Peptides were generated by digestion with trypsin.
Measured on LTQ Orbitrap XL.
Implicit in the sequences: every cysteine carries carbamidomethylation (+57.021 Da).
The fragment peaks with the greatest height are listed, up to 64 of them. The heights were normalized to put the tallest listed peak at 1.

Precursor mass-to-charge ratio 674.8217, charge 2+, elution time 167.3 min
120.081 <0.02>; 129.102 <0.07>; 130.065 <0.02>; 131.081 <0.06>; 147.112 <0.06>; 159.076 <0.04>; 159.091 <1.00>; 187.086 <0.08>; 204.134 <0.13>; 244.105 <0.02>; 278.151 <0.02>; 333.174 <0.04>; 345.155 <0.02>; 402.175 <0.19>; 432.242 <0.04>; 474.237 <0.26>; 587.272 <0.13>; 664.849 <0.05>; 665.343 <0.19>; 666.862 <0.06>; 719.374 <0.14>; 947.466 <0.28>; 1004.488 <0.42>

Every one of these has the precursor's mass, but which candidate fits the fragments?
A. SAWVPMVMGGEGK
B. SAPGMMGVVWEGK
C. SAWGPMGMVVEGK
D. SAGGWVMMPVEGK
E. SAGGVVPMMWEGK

Answer: C

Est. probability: 99%
Peak assignments: 129.102 [y1-H2O], 131.081 [a2], 147.112 [y1], 159.076 [b2], 159.091 [immonium W], 204.134 [y2], 244.105 [int. WG], 333.174 [y3], 345.155 [b3], 402.175 [b4], 432.242 [y4], 474.237 [y9++], 587.272 [y11-NH3++], 719.374 [y7], 947.466 [y9], 1004.488 [y10]